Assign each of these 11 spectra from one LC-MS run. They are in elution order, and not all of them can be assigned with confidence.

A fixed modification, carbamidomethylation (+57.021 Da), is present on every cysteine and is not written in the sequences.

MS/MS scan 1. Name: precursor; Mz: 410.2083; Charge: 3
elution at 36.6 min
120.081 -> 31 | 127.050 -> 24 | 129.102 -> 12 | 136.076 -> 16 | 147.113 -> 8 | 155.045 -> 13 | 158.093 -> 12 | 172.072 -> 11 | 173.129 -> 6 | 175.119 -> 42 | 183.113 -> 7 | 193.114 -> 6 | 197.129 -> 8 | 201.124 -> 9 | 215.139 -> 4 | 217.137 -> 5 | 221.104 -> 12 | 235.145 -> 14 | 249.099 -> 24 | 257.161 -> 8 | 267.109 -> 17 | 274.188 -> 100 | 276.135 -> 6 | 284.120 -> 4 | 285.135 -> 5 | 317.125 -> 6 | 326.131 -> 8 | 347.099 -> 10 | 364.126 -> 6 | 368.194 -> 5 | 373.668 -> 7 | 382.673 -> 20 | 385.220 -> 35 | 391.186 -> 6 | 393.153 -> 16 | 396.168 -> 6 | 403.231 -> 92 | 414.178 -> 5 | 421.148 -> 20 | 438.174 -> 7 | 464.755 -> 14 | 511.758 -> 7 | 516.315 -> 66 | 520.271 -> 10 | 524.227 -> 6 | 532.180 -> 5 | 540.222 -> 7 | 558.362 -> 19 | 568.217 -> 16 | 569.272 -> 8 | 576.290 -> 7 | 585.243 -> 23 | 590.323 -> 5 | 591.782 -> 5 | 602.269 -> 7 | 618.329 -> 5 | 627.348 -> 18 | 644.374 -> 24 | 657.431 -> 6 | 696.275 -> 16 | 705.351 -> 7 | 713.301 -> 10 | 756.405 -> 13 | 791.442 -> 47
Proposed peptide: GNEHFQLEVR
Probability correct: 0.99
Chemical formula: C53H81N17O17; Calculated monoisotopic mass: 1227.5996 Da
Assignments:
175.119,y1 +R
274.188,y2 +V
403.231,y3 +E
516.315,y4 +L
644.374,y5 +Q
791.442,y6 +F
464.755,y7++ +H
172.072,b2 +GN
438.174,b4 +EH
585.243,b5 +F
713.301,b6 +Q
158.093,y1-NH3
257.161,y2-NH3
385.220,y3-H2O
193.114,y3-H2O++
627.348,y5-NH3
520.271,y8-H2O++
155.045,b2-NH3
421.148,b4-NH3
568.217,b5-NH3
284.120,b5-H2O++
696.275,b6-NH3
249.099,int EH-H2O
267.109,int EH
276.135,int FQ
285.135,int HF
396.168,int EHF-H2O
414.178,int EHF
120.081,Imm-F

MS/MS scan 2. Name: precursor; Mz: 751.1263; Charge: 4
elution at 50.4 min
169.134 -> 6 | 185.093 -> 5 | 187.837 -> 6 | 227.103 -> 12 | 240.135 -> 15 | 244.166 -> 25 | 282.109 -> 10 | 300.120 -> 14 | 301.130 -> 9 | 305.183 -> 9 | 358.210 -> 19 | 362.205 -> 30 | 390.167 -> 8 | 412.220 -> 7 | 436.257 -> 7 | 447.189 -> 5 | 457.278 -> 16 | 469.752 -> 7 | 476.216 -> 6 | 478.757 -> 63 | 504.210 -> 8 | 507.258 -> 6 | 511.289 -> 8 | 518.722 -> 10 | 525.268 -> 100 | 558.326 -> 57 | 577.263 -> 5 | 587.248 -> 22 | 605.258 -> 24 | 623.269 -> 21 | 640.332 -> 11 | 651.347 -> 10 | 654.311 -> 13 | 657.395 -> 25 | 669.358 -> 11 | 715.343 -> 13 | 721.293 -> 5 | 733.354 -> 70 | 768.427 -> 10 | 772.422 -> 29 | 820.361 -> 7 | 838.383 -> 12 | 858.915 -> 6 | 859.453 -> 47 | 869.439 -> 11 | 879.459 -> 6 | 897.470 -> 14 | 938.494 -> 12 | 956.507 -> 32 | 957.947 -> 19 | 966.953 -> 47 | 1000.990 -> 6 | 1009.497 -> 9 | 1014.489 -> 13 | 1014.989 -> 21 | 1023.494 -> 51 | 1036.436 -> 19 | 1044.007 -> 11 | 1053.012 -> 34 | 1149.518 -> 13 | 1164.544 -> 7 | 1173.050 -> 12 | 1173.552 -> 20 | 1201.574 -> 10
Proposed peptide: EKPVSQVEPDNQEHVTDLPSDVTVNPK
Probability correct: 0.99
Chemical formula: C128H205N35O48; Calculated monoisotopic mass: 3000.4676 Da
Assignments:
244.166,y2 +PK
358.210,y3 +N
457.278,y4 +V
558.326,y5 +T
657.395,y6 +V
772.422,y7 +D
859.453,y8 +S
956.507,y9 +P
478.757,y9++
1053.012,y19++
669.358,b6
768.427,b7 +V
897.470,b8 +E
858.915,b15++
966.953,b17++ +TD
1023.494,b18++ +L
1173.050,b21++ +PSD
938.494,y9-H2O
469.752,y9-H2O++
1044.007,y19-H2O++
240.135,b2-H2O
436.257,b4-H2O
651.347,b6-H2O
879.459,b8-H2O
957.947,b17-H2O++
1014.489,b18-H2O++
1014.989,b18-NH3++
1164.544,b21-NH3++
185.093,int PS
227.103,int EP
282.109,int PSD-H2O
300.120,int PSD
412.220,int PVSQ
511.289,int PVSQV
640.332,int PVSQVE
721.293,int PDNQEH
1173.552,b21++ isotope

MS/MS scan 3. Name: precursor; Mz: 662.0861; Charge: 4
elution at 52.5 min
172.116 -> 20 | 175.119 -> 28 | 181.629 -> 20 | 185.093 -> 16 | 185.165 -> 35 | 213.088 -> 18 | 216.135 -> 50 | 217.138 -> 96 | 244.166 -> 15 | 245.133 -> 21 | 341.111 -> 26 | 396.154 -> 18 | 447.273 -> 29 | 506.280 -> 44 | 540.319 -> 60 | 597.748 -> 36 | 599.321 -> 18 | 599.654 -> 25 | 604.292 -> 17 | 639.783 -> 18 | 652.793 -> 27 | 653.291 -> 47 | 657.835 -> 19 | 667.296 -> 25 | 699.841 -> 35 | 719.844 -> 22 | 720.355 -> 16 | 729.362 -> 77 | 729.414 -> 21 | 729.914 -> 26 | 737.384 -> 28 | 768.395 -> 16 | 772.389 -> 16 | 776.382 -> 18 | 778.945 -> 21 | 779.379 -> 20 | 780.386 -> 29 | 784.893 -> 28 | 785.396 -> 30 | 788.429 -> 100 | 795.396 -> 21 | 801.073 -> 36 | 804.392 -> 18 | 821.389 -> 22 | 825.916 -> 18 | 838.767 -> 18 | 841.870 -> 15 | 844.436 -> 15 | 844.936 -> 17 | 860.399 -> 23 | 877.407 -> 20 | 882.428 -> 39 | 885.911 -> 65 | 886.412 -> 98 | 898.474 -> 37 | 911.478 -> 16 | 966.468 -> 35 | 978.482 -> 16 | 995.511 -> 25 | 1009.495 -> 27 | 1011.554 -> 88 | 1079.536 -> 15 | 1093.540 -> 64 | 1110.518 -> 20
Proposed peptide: MISKPADSQDVHELVLSKEDFEK
Probability correct: 0.99
Chemical formula: C115H185N29O40S; Calculated monoisotopic mass: 2644.3054 Da
Assignments:
667.296,y5
795.396,y6 +K
882.428,y7 +S
995.511,y8 +L
737.384,y12++
844.436,y14++ +DV
1009.495,y17++ +DSQ
1093.540,y19++ +PA
729.362,y19+++
801.073,y21+++ +SK
838.767,y22+++ +I
245.133,b2 +MI
719.844,b13++
776.382,b14++ +L
825.916,b15++ +V
978.482,y8-NH3
217.138,a2
657.835,precursor-NH3++++
844.936,y14++ isotope

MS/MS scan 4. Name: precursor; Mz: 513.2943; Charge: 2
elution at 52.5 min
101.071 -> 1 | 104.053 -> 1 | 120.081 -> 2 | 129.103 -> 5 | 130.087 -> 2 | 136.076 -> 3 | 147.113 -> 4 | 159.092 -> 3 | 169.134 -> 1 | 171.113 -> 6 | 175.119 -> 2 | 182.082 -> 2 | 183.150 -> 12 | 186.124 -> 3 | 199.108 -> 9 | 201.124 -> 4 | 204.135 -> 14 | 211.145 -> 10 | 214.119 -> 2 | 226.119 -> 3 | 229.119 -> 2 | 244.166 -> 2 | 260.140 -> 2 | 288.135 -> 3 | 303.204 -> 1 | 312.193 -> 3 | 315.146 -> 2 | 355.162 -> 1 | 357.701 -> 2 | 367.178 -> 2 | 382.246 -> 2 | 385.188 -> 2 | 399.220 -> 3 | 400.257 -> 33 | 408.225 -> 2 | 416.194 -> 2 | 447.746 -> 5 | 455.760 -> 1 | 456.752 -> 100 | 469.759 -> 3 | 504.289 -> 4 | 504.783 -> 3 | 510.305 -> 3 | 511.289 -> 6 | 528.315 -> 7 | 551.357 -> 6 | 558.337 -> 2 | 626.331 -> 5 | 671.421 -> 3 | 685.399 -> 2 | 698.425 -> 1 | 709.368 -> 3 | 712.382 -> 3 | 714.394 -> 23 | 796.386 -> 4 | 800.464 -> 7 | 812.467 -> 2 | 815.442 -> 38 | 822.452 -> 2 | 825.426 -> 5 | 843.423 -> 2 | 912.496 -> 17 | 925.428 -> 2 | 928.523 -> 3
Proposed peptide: LPTWQPVGK
Probability correct: 0.99
Chemical formula: C49H76N12O12; Calculated monoisotopic mass: 1024.5706 Da; Protein's organism: Cricetulus griseus
Assignments:
147.113,y1 +K
204.135,y2 +G
303.204,y3 +V
400.257,y4 +P
528.315,y5 +Q
714.394,y6 +W
357.701,y6++
815.442,y7 +T
408.225,y7++
912.496,y8 +P
456.752,y8++
211.145,b2 +LP
312.193,b3 +T
626.331,b5 +WQ
822.452,b7 +PV
129.103,y1-H2O
130.087,y1-NH3
186.124,y2-H2O
382.246,y4-H2O
511.289,y5-NH3
399.220,y7-H2O++
447.746,y8-H2O++
183.150,a2
504.289,precursor-H2O++
504.783,precursor-NH3++
171.113,int PT-CO
199.108,int PT
226.119,int QP
260.140,int TW-CO
288.135,int TW
315.146,int WQ
367.178,int PTW-H2O
385.188,int PTW
416.194,int TWQ
709.368,int PTWQPV
101.071,Imm-Q
159.092,Imm-W

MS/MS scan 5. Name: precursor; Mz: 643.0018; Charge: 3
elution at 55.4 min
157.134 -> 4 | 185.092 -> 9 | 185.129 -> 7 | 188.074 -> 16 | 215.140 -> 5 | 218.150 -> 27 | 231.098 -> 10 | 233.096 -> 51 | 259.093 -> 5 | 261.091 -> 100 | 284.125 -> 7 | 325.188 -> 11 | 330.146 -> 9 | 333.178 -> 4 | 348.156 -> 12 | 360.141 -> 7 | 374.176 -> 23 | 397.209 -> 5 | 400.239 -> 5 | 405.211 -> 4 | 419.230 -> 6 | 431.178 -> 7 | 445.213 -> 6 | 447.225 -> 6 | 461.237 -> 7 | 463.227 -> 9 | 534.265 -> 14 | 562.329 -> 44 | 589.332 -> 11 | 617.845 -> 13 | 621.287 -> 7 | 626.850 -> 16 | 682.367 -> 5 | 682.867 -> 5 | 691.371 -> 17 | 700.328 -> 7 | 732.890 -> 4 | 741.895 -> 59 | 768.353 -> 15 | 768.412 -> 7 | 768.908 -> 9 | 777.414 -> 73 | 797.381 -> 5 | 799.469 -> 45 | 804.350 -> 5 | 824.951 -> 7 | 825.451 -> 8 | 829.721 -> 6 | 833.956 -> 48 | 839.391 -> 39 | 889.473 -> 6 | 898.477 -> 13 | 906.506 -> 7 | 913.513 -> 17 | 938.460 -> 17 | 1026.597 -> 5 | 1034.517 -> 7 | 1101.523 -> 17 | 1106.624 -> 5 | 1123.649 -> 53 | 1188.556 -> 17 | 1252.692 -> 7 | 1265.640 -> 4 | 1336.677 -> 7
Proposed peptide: MEIATEEPLNPIKQDAK
Probability correct: 0.99
Chemical formula: C83H139N21O29S; Calculated monoisotopic mass: 1925.9768 Da; Protein's organism: Cricetulus griseus
Assignments:
218.150,y2 +AK
333.178,y3 +D
461.237,y4 +Q
589.332,y5 +K
799.469,y7 +PI
400.239,y7++
913.513,y8 +N
1026.597,y9 +L
1123.649,y10 +P
562.329,y10++
1252.692,y11 +E
626.850,y11++
691.371,y12++ +E
741.895,y13++ +T
777.414,y14++ +A
833.956,y15++ +I
898.477,y16++ +E
261.091,b2 +ME
374.176,b3 +I
445.213,b4 +A
804.350,b7 +TEE
1106.624,y10-NH3
617.845,y11-H2O++
682.367,y12-H2O++
732.890,y13-H2O++
768.412,y14-H2O++
768.908,y14-NH3++
824.951,y15-H2O++
825.451,y15-NH3++
889.473,y16-H2O++
233.096,a2
157.134,int IA-CO
185.129,int IA
231.098,int TE
259.093,int EE
325.188,int PLN
360.141,int TEE
431.178,int ATEE
682.867,y12-H2O++ isotope

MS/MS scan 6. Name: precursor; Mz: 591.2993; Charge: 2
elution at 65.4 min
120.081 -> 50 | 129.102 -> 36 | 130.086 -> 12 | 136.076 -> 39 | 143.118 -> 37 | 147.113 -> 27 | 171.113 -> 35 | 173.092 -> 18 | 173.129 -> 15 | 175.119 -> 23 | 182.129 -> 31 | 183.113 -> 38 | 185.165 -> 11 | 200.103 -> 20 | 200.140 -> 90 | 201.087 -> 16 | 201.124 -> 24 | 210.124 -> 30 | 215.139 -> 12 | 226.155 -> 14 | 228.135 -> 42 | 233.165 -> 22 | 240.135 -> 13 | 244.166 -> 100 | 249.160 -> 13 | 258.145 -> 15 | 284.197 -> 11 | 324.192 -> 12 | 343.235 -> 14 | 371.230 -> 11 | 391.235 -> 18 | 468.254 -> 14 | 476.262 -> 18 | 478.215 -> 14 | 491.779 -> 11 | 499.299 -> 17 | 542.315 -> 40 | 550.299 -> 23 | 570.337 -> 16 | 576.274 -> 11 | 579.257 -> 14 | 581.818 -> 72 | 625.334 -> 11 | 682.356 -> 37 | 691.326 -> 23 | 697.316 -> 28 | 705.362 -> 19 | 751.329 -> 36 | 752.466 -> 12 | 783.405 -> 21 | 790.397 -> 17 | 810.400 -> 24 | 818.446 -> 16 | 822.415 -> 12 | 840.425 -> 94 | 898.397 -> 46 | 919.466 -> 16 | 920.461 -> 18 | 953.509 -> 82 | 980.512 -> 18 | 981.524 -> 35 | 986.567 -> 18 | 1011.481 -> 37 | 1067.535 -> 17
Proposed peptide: AEYLCLIGDK
Probability correct: 0.90
Also possible: AVLFCLSEDK, 0.05
Chemical formula: C52H84N12O17S; Calculated monoisotopic mass: 1180.5798 Da; Protein's organism: Cricetulus griseus
Assignments, assuming the first:
147.113,y1 +K
705.362,y6
818.446,y7 +L
201.087,b2 +AE
920.461,b8
129.102,y1-H2O
130.086,y1-NH3
173.092,a2
136.076,Imm-Y
Probable co-eluting peptide: QVIGTGSFFPK (2+, m/z 590.82): b2 228.135, y2 244.166, y3 391.235, y5 625.334, y6 682.356, y7 783.405, y8 840.425, y9 953.509

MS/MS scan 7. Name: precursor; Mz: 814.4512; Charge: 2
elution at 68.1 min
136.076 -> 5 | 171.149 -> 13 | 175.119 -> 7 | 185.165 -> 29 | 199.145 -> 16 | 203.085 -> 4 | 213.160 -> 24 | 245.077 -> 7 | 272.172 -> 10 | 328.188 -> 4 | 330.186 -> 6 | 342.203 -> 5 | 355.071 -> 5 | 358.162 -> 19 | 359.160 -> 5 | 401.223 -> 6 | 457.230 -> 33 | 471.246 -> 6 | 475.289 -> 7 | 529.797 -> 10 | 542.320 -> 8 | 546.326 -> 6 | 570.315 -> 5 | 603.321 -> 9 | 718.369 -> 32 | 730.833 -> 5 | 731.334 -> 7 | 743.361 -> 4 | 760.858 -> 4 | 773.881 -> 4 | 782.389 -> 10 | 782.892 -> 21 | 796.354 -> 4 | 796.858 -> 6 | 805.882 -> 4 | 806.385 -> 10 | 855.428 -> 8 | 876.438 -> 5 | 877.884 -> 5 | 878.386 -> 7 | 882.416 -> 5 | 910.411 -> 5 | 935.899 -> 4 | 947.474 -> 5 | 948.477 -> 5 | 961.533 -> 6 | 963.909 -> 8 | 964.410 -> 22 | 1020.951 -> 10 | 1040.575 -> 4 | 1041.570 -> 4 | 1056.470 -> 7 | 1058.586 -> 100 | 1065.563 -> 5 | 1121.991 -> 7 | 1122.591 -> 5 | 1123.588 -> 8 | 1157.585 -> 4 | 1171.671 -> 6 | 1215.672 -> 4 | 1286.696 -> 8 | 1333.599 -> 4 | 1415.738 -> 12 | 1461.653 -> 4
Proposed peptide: VIEDLPSNTLASGALK
Probability correct: 0.90
Chemical formula: C71H122N18O25; Calculated monoisotopic mass: 1626.8829 Da; Protein's organism: Cricetulus griseus
Assignments:
475.289,y5
546.326,y6 +A
961.533,y10
1058.586,y11 +P
529.797,y11++
1171.671,y12 +L
1286.696,y13 +D
1415.738,y14 +E
213.160,b2 +VI
342.203,b3 +E
457.230,b4 +D
570.315,b5 +L
1040.575,y11-H2O
185.165,a2
542.320,a5
245.077,int ED
358.162,int IED
471.246,int IEDL
1041.570,y11-H2O isotope
Probable co-eluting peptide: VVMALGDYMGASCHACIGGTNVR (3+, m/z 813.71): y1 175.119, b2 199.145, b3 330.186, b4 401.223, y6 603.321, y8 876.438, y9 947.474

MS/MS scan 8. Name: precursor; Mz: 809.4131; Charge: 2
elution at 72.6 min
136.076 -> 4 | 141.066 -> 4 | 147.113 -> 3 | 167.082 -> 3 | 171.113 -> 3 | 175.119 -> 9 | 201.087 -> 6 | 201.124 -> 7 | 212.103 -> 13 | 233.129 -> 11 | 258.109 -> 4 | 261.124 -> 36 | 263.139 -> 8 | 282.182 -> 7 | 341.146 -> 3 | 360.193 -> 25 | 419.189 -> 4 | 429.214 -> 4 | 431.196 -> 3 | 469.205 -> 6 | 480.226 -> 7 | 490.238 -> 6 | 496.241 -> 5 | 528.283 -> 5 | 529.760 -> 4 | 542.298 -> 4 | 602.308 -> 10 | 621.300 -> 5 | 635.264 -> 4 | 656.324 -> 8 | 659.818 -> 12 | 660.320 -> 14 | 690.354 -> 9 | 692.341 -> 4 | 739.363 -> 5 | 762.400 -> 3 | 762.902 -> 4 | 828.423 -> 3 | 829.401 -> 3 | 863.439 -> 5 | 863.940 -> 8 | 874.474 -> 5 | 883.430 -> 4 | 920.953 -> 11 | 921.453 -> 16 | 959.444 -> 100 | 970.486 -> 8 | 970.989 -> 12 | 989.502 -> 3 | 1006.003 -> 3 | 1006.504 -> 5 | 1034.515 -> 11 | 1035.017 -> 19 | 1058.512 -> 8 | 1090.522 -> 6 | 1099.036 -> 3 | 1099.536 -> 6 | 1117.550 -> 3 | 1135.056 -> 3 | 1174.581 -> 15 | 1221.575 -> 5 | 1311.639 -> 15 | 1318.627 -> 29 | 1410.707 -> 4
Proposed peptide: LSVPYVPQVTDEDR
Probability correct: 0.99
Chemical formula: C71H112N18O25; Calculated monoisotopic mass: 1616.8046 Da; Protein's organism: Cricetulus griseus
Assignments:
175.119,y1 +R
419.189,y3 +ED
635.264,y5 +TD
959.444,y8 +PQV
480.226,y8++
1058.512,y9 +V
529.760,y9++
1221.575,y10 +Y
1318.627,y11 +P
659.818,y11++
201.124,b2 +LS
282.182,b3-H2O
542.298,b5-H2O
1311.639,b12-NH3
360.193,int VPY
136.076,Imm-Y
660.320,y11++ isotope
Probable co-eluting peptide: GTAEGAVDAMLVHGQDAITVSNGGR (3+, m/z 809.40): y5 490.238, y7 690.354, y9 874.474, y10 989.502, y12 1174.581, y14 1410.707

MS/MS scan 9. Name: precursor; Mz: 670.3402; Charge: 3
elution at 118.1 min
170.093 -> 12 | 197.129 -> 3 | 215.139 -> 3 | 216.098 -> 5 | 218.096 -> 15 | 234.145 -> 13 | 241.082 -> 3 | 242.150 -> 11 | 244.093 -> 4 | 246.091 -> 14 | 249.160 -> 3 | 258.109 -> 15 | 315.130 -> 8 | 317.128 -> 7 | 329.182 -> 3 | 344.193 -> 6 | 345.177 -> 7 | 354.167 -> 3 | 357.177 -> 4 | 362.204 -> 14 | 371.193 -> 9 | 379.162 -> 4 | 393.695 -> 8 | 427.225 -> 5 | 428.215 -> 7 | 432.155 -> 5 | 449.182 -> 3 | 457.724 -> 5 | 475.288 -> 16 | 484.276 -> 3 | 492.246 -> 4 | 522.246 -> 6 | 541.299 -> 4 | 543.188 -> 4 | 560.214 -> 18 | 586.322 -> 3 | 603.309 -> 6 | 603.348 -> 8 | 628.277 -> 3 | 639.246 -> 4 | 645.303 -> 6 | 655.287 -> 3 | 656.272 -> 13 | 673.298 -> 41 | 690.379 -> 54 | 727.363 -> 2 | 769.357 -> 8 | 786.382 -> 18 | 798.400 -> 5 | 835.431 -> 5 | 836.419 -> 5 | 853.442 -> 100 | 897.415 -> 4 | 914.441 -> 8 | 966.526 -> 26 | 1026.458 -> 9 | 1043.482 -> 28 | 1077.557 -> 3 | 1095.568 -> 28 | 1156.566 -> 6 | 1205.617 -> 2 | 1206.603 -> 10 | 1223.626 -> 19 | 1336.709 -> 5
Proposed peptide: NMADQIIQEIYSQIQSK
Probability correct: 0.99
Chemical formula: C86H141N23O30S; Calculated monoisotopic mass: 2007.9935 Da; Protein's organism: Cricetulus griseus
Assignments:
234.145,y2 +SK
362.204,y3 +Q
475.288,y4 +I
603.348,y5 +Q
690.379,y6 +S
853.442,y7 +Y
427.225,y7++
966.526,y8 +I
1095.568,y9 +E
1223.626,y10 +Q
1336.709,y11 +I
246.091,b2 +NM
317.128,b3 +A
432.155,b4 +D
560.214,b5 +Q
673.298,b6 +I
786.382,b7 +I
914.441,b8 +Q
1043.482,b9 +E
1156.566,b10 +I
344.193,y3-H2O
345.177,y3-NH3
586.322,y5-NH3
835.431,y7-H2O
836.419,y7-NH3
1077.557,y9-H2O
1205.617,y10-H2O
1206.603,y10-NH3
603.309,y10-H2O++
543.188,b5-NH3
655.287,b6-H2O
656.272,b6-NH3
769.357,b7-NH3
897.415,b8-NH3
1026.458,b9-NH3
218.096,a2
645.303,a6
216.098,int SQ
242.150,int QI
244.093,int DQ
258.109,int QE
315.130,int ADQ
329.182,int SQI
357.177,int DQI
371.193,int IQE
379.162,int YSQ
428.215,int ADQI
484.276,int IIQE
492.246,int IYSQ

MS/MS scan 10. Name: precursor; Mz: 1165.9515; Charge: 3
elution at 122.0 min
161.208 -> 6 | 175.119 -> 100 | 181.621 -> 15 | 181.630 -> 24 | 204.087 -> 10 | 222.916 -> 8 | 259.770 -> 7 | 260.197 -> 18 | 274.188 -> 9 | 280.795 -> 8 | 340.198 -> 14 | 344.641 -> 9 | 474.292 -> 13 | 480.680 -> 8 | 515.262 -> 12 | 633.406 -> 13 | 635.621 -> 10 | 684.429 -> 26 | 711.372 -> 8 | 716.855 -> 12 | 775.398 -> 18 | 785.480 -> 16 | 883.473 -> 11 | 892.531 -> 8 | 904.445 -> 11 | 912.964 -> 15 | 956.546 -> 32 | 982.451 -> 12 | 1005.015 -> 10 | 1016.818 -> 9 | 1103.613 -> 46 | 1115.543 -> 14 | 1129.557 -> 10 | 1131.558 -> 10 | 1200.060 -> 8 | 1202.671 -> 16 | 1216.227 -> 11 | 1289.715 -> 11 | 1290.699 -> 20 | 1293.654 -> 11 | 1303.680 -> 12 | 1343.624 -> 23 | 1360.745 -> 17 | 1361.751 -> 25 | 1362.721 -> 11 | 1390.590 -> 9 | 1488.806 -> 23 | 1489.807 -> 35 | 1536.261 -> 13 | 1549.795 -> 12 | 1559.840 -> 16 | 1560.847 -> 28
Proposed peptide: GENPNKPMNPLVTGVFGAIAGAASVFGNTPLDVIK
Probability correct: 0.90
Chemical formula: C157H251N41O47S; Calculated monoisotopic mass: 3494.8232 Da
Assignments:
260.197,y2 +IK
474.292,y4 +DV
684.429,y6 +PL
785.480,y7 +T
956.546,y9 +GN
1103.613,y10 +F
1202.671,y11 +V
1289.715,y12 +S
1360.745,y13 +A
1488.806,y15 +GA
1559.840,y16 +A
982.451,b9
716.855,b14-NH3++
340.198,int PNK
1361.751,y13 isotope
1489.807,y15 isotope
1560.847,y16 isotope

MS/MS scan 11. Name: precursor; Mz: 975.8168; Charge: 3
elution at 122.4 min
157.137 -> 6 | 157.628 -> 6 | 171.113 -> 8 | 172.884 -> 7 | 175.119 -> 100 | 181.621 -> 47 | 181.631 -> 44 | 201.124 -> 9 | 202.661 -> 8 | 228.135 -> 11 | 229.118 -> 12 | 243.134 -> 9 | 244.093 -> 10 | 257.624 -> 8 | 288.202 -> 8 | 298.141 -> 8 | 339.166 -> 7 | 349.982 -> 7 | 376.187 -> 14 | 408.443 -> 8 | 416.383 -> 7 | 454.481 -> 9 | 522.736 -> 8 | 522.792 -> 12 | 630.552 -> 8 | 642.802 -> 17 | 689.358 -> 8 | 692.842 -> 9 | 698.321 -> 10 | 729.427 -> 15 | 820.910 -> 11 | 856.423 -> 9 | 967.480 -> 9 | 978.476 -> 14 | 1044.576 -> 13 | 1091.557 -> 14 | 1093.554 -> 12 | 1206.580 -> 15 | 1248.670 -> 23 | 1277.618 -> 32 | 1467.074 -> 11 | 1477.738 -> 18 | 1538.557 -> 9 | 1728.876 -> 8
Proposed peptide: QASPSQESIDQLVYMGFDTVVAEAALR
Probability correct: 0.60
Assignments:
175.119,y1 +R
288.202,y2 +L
729.427,y7
1044.576,y10 +DTV
522.792,y10++
1248.670,y12 +GF

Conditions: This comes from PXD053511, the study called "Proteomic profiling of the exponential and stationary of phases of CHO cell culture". Organism of origin: Cricetulus griseus. Cells treated briefly with cycloheximide, pelleted, RIPA lysis with sonication, semi-automated SP3 tryptic digestion; nano-LC C18 (50 cm PepMap) 140 min gradient, Orbitrap Eclipse positive-mode DDA with HCD, Orbitrap MS2. Conditions of this sample: strain: CHO-K1GS (non-antibody producing); material: cell pellet; medium: CD FortiCHO with 4 mM L-glutamine; treatment: cycloheximide before harvest; dose: 100 µg/ml for 5 min; time: 96 h (exponential phase). Protein cleavage by trypsin. Spectra were recorded on Orbitrap Eclipse using HCD fragmentation.